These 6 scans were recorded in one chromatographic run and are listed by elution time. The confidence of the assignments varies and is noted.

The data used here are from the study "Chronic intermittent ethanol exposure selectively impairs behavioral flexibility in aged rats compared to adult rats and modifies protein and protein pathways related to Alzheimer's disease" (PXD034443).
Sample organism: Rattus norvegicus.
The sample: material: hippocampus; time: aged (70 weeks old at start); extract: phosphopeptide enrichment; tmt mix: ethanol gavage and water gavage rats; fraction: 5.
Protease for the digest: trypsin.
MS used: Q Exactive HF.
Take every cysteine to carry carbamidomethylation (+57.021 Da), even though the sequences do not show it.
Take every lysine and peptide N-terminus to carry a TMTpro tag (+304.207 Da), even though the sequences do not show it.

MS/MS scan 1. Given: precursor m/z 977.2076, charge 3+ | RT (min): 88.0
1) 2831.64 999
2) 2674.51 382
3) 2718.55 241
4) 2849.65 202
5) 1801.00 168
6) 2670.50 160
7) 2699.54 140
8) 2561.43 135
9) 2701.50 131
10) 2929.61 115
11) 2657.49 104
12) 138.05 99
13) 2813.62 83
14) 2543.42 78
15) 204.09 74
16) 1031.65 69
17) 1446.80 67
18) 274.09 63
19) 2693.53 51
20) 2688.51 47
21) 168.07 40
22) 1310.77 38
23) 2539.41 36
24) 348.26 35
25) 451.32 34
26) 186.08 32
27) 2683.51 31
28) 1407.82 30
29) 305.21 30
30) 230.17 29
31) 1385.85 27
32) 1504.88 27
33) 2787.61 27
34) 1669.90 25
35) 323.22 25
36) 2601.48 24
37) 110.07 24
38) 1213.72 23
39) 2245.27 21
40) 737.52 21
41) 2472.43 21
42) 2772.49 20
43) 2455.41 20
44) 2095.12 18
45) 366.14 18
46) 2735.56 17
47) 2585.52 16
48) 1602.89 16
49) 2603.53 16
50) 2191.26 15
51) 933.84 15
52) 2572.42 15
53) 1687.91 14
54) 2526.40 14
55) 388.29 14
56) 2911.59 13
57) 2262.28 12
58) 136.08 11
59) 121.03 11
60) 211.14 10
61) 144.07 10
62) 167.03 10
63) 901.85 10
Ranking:
#1 KGPAS[Phospho]PTRPAAPRPSEAPLLDL (0.90)
Modified residues: phosphorylation on S5
Monoisotopic mass: 2928.6083 Da
Error: -2.5 ppm
Cleavages seen: 5 of 21
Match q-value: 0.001
Taxon: Rattus norvegicus
Precursor neutral mass: 2928.601 Da
Ion assignments:
1) 2831.64 999 <unassigned>
2) 2674.51 382 <unassigned>
3) 2718.55 241 <unassigned>
4) 2849.65 202 <unassigned>
5) 1801.00 168 <y17>
6) 2670.50 160 <unassigned>
7) 2699.54 140 <unassigned>
8) 2561.43 135 <unassigned>
9) 2701.50 131 <unassigned>
10) 2929.61 115 <precursor>
11) 2657.49 104 <unassigned>
12) 138.05 99 <unassigned>
13) 2813.62 83 <unassigned>
14) 2543.42 78 <unassigned>
15) 204.09 74 <unassigned>
16) 1031.65 69 <b5-H3PO4>
17) 1446.80 67 <y14>
18) 274.09 63 <unassigned>
19) 2693.53 51 <unassigned>
20) 2688.51 47 <unassigned>
21) 168.07 40 <unassigned>
22) 1310.77 38 <unassigned>
23) 2539.41 36 <unassigned>
24) 348.26 35 <unassigned>
25) 451.32 34 <unassigned>
26) 186.08 32 <unassigned>
27) 2683.51 31 <b20>
28) 1407.82 30 <unassigned>
29) 305.21 30 <cleaved tag>
30) 230.17 29 <unassigned>
31) 1385.85 27 <b8-H3PO4>
32) 1504.88 27 <unassigned>
33) 2787.61 27 <unassigned>
34) 1669.90 25 <unassigned>
35) 323.22 25 <unassigned>
36) 2601.48 24 <unassigned>
37) 110.07 24 <unassigned>
38) 1213.72 23 <unassigned>
39) 2245.27 21 <unassigned>
40) 737.52 21 <b1>
41) 2472.43 21 <b19-H3PO4>
42) 2772.49 20 <unassigned>
43) 2455.41 20 <unassigned>
44) 2095.12 18 <y21-H3PO4>
45) 366.14 18 <unassigned>
46) 2735.56 17 <unassigned>
47) 2585.52 16 <b20-H3PO4>
48) 1602.89 16 <y15>
49) 2603.53 16 <unassigned>
50) 2191.26 15 <b16-H3PO4>
51) 933.84 15 <unassigned>
52) 2572.42 15 <unassigned>
53) 1687.91 14 <unassigned>
54) 2526.40 14 <unassigned>
55) 388.29 14 <unassigned>
56) 2911.59 13 <unassigned>
57) 2262.28 12 <b17-H3PO4>
58) 136.08 11 <unassigned>
59) 121.03 11 <unassigned>
60) 211.14 10 <unassigned>
61) 144.07 10 <unassigned>
62) 167.03 10 <unassigned>
63) 901.85 10 <unassigned>

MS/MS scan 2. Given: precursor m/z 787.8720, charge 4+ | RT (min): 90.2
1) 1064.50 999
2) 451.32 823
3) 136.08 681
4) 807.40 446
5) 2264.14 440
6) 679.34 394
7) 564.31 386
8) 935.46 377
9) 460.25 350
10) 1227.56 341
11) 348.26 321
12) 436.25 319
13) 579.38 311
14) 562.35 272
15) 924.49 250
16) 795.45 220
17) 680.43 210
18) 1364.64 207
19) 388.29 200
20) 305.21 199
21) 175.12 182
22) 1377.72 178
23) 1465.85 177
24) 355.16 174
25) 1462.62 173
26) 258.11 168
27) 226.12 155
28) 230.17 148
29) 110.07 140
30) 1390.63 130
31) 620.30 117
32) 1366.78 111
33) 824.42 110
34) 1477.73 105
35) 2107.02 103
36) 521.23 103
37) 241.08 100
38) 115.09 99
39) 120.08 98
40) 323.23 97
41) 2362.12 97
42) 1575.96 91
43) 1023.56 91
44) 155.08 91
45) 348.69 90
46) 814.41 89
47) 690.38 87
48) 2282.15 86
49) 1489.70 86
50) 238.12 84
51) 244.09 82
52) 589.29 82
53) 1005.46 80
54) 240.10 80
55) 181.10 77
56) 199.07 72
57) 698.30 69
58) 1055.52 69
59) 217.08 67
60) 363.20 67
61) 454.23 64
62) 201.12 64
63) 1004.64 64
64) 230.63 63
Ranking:
#1 MQDQQEYYVTT[Phospho]PGAEVEDTQK (0.85)
#2 MQDQQEYYVT[Phospho]TPGAEVEDTQK (0.15)
Positional isomers that this scan does not fully resolve.
Modified residues: phosphorylation on T11
Monoisotopic mass: 3147.4605 Da
Error: -0.5 ppm
Cleavages seen: 16 of 20
Precursor neutral mass: 3147.459 Da
Ion assignments (top candidate):
1) 1064.50 999 <b6>
2) 451.32 823 <y1>
3) 136.08 681 <immonium Y>
4) 807.40 446 <b4>
5) 2264.14 440 <unassigned>
6) 679.34 394 <b3>
7) 564.31 386 <b2>
8) 935.46 377 <b5>
9) 460.25 350 <unassigned>
10) 1227.56 341 <b7>
11) 348.26 321 <unassigned>
12) 436.25 319 <b1>
13) 579.38 311 <y2>
14) 562.35 272 <y2-NH3>
15) 924.49 250 <y5>
16) 795.45 220 <y4>
17) 680.43 210 <y3>
18) 1364.64 207 <unassigned>
19) 388.29 200 <unassigned>
20) 305.21 199 <cleaved tag>
21) 175.12 182 <unassigned>
22) 1377.72 178 <y10>
23) 1465.85 177 <unassigned>
24) 355.16 174 <internal-PGAE>
25) 1462.62 173 <unassigned>
26) 258.11 168 <internal-QE>
27) 226.12 155 <internal-PGA>
28) 230.17 148 <unassigned>
29) 110.07 140 <unassigned>
30) 1390.63 130 <b8>
31) 620.30 117 <unassigned>
32) 1366.78 111 <unassigned>
33) 824.42 110 <unassigned>
34) 1477.73 105 <unassigned>
35) 2107.02 103 <unassigned>
36) 521.23 103 <unassigned>
37) 241.08 100 <unassigned>
38) 115.09 99 <unassigned>
39) 120.08 98 <unassigned>
40) 323.23 97 <unassigned>
41) 2362.12 97 <unassigned>
42) 1575.96 91 <unassigned>
43) 1023.56 91 <y6>
44) 155.08 91 <internal-PG>
45) 348.69 90 <unassigned>
46) 814.41 89 <unassigned>
47) 690.38 87 <unassigned>
48) 2282.15 86 <unassigned>
49) 1489.70 86 <b9>
50) 238.12 84 <unassigned>
51) 244.09 82 <internal-QD>
52) 589.29 82 <unassigned>
53) 1005.46 80 <unassigned>
54) 240.10 80 <internal-QE-H2O>
55) 181.10 77 <unassigned>
56) 199.07 72 <internal-DT-H2O>
57) 698.30 69 <unassigned>
58) 1055.52 69 <unassigned>
59) 217.08 67 <internal-DT>
60) 363.20 67 <unassigned>
61) 454.23 64 <internal-PGAEV>
62) 201.12 64 <internal-VT>
63) 1004.64 64 <unassigned>
64) 230.63 63 <unassigned>

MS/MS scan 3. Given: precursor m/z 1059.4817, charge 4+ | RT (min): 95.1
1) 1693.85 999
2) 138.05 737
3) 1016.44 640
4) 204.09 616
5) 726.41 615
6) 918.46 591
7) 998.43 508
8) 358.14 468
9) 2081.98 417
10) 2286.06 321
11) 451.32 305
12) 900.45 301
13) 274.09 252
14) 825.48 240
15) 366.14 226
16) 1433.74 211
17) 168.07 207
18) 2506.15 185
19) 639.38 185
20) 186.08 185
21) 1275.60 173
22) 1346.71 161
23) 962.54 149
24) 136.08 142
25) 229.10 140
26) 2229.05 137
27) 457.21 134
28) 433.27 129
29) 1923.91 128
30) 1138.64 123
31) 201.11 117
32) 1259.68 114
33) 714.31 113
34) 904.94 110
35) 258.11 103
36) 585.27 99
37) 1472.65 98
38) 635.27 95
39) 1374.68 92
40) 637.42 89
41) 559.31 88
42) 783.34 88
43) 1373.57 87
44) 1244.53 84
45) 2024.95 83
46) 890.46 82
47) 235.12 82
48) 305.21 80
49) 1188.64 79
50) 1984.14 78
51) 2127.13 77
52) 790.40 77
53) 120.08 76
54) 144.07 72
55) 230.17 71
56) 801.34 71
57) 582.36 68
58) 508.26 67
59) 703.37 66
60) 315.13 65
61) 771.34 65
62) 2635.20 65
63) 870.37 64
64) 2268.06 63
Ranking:
#1 QGS[Phospho]GSSQPMEVQEGYGFGTDDPYSSAEPHVSGMK (0.99)
Modified residues: phosphorylation on S3
Monoisotopic mass: 4233.8794 Da
Error: +4.3 ppm
Cleavages seen: 26 of 33
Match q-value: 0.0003
Precursor neutral mass: 4233.898 Da
Ion assignments:
1) 1693.85 999 <y13>
2) 138.05 737 <unassigned>
3) 1016.44 640 <b7>
4) 204.09 616 <unassigned>
5) 726.41 615 <y4>
6) 918.46 591 <b7-H3PO4>
7) 998.43 508 <b7-H2O>
8) 358.14 468 <internal-PME>
9) 2081.98 417 <y17>
10) 2286.06 321 <y19>
11) 451.32 305 <y1>
12) 900.45 301 <unassigned>
13) 274.09 252 <unassigned>
14) 825.48 240 <y5>
15) 366.14 226 <unassigned>
16) 1433.74 211 <y11>
17) 168.07 207 <unassigned>
18) 2506.15 185 <y21>
19) 639.38 185 <y3>
20) 186.08 185 <unassigned>
21) 1275.60 173 <b10-H3PO4>
22) 1346.71 161 <y10>
23) 962.54 149 <y6>
24) 136.08 142 <immonium Y>
25) 229.10 140 <internal-PM>
26) 2229.05 137 <y18>
27) 457.21 134 <internal-PMEV>
28) 433.27 129 <b1>
29) 1923.91 128 <y15>
30) 1138.64 123 <unassigned>
31) 201.11 117 <internal-PM-CO>
32) 1259.68 114 <y9>
33) 714.31 113 <b4>
34) 904.94 110 <y14++>
35) 258.11 103 <internal-QE>
36) 585.27 99 <internal-PMEVQ>
37) 1472.65 98 <b11>
38) 635.27 95 <internal-PYSSAE>
39) 1374.68 92 <unassigned>
40) 637.42 89 <unassigned>
41) 559.31 88 <b3-H3PO4>
42) 783.34 88 <b5-H2O>
43) 1373.57 87 <b10>
44) 1244.53 84 <b9>
45) 2024.95 83 <y16>
46) 890.46 82 <unassigned>
47) 235.12 82 <internal-PH>
48) 305.21 80 <cleaved tag>
49) 1188.64 79 <y8>
50) 1984.14 78 <unassigned>
51) 2127.13 77 <unassigned>
52) 790.40 77 <b6-H3PO4>
53) 120.08 76 <immonium F>
54) 144.07 72 <unassigned>
55) 230.17 71 <unassigned>
56) 801.34 71 <b5>
57) 582.36 68 <y2>
58) 508.26 67 <unassigned>
59) 703.37 66 <b5-H3PO4>
60) 315.13 65 <internal-QEG>
61) 771.34 65 <unassigned>
62) 2635.20 65 <y22>
63) 870.37 64 <b6-H2O>
64) 2268.06 63 <y19-H2O>

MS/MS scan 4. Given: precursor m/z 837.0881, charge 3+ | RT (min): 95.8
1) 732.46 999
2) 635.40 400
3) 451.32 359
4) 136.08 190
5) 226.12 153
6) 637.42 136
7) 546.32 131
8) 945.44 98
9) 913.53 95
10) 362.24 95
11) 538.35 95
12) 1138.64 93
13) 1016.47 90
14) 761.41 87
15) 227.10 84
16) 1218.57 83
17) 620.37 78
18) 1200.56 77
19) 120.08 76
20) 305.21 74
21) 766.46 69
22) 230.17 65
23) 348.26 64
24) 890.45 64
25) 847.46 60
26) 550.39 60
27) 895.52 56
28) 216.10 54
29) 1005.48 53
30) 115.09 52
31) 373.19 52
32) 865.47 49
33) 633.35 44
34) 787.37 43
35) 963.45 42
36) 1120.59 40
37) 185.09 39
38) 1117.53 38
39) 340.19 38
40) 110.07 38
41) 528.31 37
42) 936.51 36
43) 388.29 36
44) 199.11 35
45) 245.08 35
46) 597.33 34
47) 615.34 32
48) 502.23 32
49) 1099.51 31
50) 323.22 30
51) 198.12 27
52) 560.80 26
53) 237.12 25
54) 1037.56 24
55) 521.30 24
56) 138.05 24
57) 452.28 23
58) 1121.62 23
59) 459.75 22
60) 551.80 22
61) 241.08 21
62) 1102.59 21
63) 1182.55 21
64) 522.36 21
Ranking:
#1 FS[Phospho]VSGTATTYSQYPPSK (0.95)
#2 FSVS[Phospho]GTATTYSQYPPSK (0.05)
Positional isomers that this scan does not fully resolve.
Modified residues: phosphorylation on S2
Monoisotopic mass: 2508.2435 Da
Error: -0.4 ppm
Cleavages seen: 7 of 16
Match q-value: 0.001
Taxon: Rattus norvegicus
Precursor neutral mass: 2508.242 Da
Ion assignments (top candidate):
1) 732.46 999 <y4>
2) 635.40 400 <y3>
3) 451.32 359 <y1>
4) 136.08 190 <immonium Y>
5) 226.12 153 <unassigned>
6) 637.42 136 <unassigned>
7) 546.32 131 <unassigned>
8) 945.44 98 <b6-H2O>
9) 913.53 95 <unassigned>
10) 362.24 95 <unassigned>
11) 538.35 95 <y2>
12) 1138.64 93 <unassigned>
13) 1016.47 90 <b7-H2O>
14) 761.41 87 <unassigned>
15) 227.10 84 <unassigned>
16) 1218.57 83 <b9-H2O>
17) 620.37 78 <b3-H3PO4>
18) 1200.56 77 <unassigned>
19) 120.08 76 <immonium F>
20) 305.21 74 <cleaved tag>
21) 766.46 69 <unassigned>
22) 230.17 65 <unassigned>
23) 348.26 64 <unassigned>
24) 890.45 64 <unassigned>
25) 847.46 60 <unassigned>
26) 550.39 60 <unassigned>
27) 895.52 56 <y5>
28) 216.10 54 <internal-SQ>
29) 1005.48 53 <unassigned>
30) 115.09 52 <unassigned>
31) 373.19 52 <unassigned>
32) 865.47 49 <b6-H3PO4>
33) 633.35 44 <unassigned>
34) 787.37 43 <b4-H2O>
35) 963.45 42 <b6>
36) 1120.59 40 <unassigned>
37) 185.09 39 <internal-PS>
38) 1117.53 38 <b8-H2O>
39) 340.19 38 <unassigned>
40) 110.07 38 <unassigned>
41) 528.31 37 <unassigned>
42) 936.51 36 <b7-H3PO4>
43) 388.29 36 <unassigned>
44) 199.11 35 <unassigned>
45) 245.08 35 <unassigned>
46) 597.33 34 <unassigned>
47) 615.34 32 <unassigned>
48) 502.23 32 <unassigned>
49) 1099.51 31 <unassigned>
50) 323.22 30 <unassigned>
51) 198.12 27 <unassigned>
52) 560.80 26 <unassigned>
53) 237.12 25 <unassigned>
54) 1037.56 24 <b8-H3PO4>
55) 521.30 24 <b2-H3PO4>
56) 138.05 24 <unassigned>
57) 452.28 23 <b1>
58) 1121.62 23 <unassigned>
59) 459.75 22 <unassigned>
60) 551.80 22 <unassigned>
61) 241.08 21 <unassigned>
62) 1102.59 21 <unassigned>
63) 1182.55 21 <unassigned>
64) 522.36 21 <unassigned>

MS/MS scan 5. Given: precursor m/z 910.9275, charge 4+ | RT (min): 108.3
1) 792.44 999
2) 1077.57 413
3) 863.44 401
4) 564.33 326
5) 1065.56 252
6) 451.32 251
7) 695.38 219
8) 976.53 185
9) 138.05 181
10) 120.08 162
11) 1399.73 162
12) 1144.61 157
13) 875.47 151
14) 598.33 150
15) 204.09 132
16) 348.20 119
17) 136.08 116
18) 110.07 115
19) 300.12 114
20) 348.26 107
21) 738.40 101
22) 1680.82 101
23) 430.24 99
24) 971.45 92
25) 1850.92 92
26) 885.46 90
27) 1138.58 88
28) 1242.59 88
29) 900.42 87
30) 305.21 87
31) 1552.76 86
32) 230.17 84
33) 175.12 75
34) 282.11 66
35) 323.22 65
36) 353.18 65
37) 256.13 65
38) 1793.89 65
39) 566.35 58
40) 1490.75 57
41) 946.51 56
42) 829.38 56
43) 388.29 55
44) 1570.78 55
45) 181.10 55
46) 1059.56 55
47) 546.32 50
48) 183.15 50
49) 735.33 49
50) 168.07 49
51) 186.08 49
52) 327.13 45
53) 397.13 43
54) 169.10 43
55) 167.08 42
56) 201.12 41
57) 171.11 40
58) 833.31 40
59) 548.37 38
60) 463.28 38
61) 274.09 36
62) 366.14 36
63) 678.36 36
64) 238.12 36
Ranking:
#1 GTTPSDLTPDDS[Phospho]PLQSFPASPTAT[Phospho]PPPAPASR (0.75)
#2 GTTPSDLTPDDSPLQS[Phospho]FPASPTAT[Phospho]PPPAPASR (0.10)
Positional isomers that this scan does not fully resolve.
Taxon: Rattus norvegicus
Precursor neutral mass: 3639.681 Da
Ion assignments (top candidate):
1) 792.44 999 <y8>
2) 1077.57 413 <b8>
3) 863.44 401 <b6>
4) 564.33 326 <b3>
5) 1065.56 252 <unassigned>
6) 451.32 251 <unassigned>
7) 695.38 219 <y7>
8) 976.53 185 <b7>
9) 138.05 181 <unassigned>
10) 120.08 162 <immonium F>
11) 1399.73 162 <y15-H3PO4>
12) 1144.61 157 <y12-H3PO4>
13) 875.47 151 <y9-H3PO4>
14) 598.33 150 <y6>
15) 204.09 132 <unassigned>
16) 348.20 119 <y7++>
17) 136.08 116 <unassigned>
18) 110.07 115 <unassigned>
19) 300.12 114 <internal-PSD>
20) 348.26 107 <unassigned>
21) 738.40 101 <unassigned>
22) 1680.82 101 <unassigned>
23) 430.24 99 <y4>
24) 971.45 92 <unassigned>
25) 1850.92 92 <unassigned>
26) 885.46 90 <unassigned>
27) 1138.58 88 <unassigned>
28) 1242.59 88 <y12>
29) 900.42 87 <unassigned>
30) 305.21 87 <cleaved tag>
31) 1552.76 86 <unassigned>
32) 230.17 84 <unassigned>
33) 175.12 75 <y1>
34) 282.11 66 <internal-PSD-H2O>
35) 323.22 65 <unassigned>
36) 353.18 65 <internal-PASP>
37) 256.13 65 <internal-PAS>
38) 1793.89 65 <unassigned>
39) 566.35 58 <unassigned>
40) 1490.75 57 <unassigned>
41) 946.51 56 <y10-H3PO4>
42) 829.38 56 <unassigned>
43) 388.29 55 <unassigned>
44) 1570.78 55 <unassigned>
45) 181.10 55 <unassigned>
46) 1059.56 55 <b8-H2O>
47) 546.32 50 <b3-H2O>
48) 183.15 50 <unassigned>
49) 735.33 49 <unassigned>
50) 168.07 49 <unassigned>
51) 186.08 49 <unassigned>
52) 327.13 45 <unassigned>
53) 397.13 43 <unassigned>
54) 169.10 43 <internal-PA>
55) 167.08 42 <unassigned>
56) 201.12 41 <unassigned>
57) 171.11 40 <unassigned>
58) 833.31 40 <unassigned>
59) 548.37 38 <unassigned>
60) 463.28 38 <b2>
61) 274.09 36 <unassigned>
62) 366.14 36 <unassigned>
63) 678.36 36 <y7-NH3>
64) 238.12 36 <internal-PAS-H2O>

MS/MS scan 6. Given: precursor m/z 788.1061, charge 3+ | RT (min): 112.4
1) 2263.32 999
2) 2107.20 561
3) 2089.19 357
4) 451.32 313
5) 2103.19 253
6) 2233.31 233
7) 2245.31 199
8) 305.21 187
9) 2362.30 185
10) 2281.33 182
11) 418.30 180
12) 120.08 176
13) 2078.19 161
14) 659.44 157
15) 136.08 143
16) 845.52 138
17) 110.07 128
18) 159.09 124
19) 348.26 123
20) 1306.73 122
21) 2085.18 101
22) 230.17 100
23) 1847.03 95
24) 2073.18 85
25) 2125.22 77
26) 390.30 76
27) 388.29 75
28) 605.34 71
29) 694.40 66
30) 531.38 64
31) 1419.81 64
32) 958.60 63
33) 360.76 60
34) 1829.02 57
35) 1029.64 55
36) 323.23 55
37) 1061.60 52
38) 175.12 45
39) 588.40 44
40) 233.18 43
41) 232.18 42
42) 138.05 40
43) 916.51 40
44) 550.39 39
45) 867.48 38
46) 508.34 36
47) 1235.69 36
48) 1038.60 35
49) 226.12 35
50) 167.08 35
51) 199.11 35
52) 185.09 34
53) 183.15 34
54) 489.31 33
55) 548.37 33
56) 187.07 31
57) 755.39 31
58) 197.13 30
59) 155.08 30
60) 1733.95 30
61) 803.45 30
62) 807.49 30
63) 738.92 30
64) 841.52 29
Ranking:
#1 ILGAWLAEETSS[Phospho]LRK (0.50)
#2 ILGAWLAEETS[Phospho]SLRK (0.35)
#3 ILGAWLAEET[Phospho]SSLRK (0.15)
Positional isomers that this scan does not fully resolve.
Taxon: Rattus norvegicus
Precursor neutral mass: 2361.296 Da
Ion assignments (top candidate):
1) 2263.32 999 <unassigned>
2) 2107.20 561 <unassigned>
3) 2089.19 357 <unassigned>
4) 451.32 313 <y1>
5) 2103.19 253 <unassigned>
6) 2233.31 233 <unassigned>
7) 2245.31 199 <unassigned>
8) 305.21 187 <cleaved tag>
9) 2362.30 185 <precursor>
10) 2281.33 182 <unassigned>
11) 418.30 180 <b1>
12) 120.08 176 <unassigned>
13) 2078.19 161 <unassigned>
14) 659.44 157 <b4>
15) 136.08 143 <unassigned>
16) 845.52 138 <b5>
17) 110.07 128 <unassigned>
18) 159.09 124 <immonium W>
19) 348.26 123 <unassigned>
20) 1306.73 122 <y9-H3PO4>
21) 2085.18 101 <unassigned>
22) 230.17 100 <unassigned>
23) 1847.03 95 <y14-H3PO4>
24) 2073.18 85 <unassigned>
25) 2125.22 77 <unassigned>
26) 390.30 76 <a1>
27) 388.29 75 <unassigned>
28) 605.34 71 <unassigned>
29) 694.40 66 <unassigned>
30) 531.38 64 <b2>
31) 1419.81 64 <y10-H3PO4>
32) 958.60 63 <b6>
33) 360.76 60 <y3++>
34) 1829.02 57 <unassigned>
35) 1029.64 55 <b7>
36) 323.23 55 <unassigned>
37) 1061.60 52 <unassigned>
38) 175.12 45 <unassigned>
39) 588.40 44 <b3>
40) 233.18 43 <unassigned>
41) 232.18 42 <unassigned>
42) 138.05 40 <unassigned>
43) 916.51 40 <unassigned>
44) 550.39 39 <unassigned>
45) 867.48 38 <y13-H3PO4++>
46) 508.34 36 <unassigned>
47) 1235.69 36 <y8-H3PO4>
48) 1038.60 35 <unassigned>
49) 226.12 35 <unassigned>
50) 167.08 35 <unassigned>
51) 199.11 35 <unassigned>
52) 185.09 34 <unassigned>
53) 183.15 34 <unassigned>
54) 489.31 33 <y6-H3PO4++>
55) 548.37 33 <unassigned>
56) 187.07 31 <unassigned>
57) 755.39 31 <unassigned>
58) 197.13 30 <unassigned>
59) 155.08 30 <unassigned>
60) 1733.95 30 <y13-H3PO4>
61) 803.45 30 <y11-H3PO4++>
62) 807.49 30 <unassigned>
63) 738.92 30 <unassigned>
64) 841.52 29 <unassigned>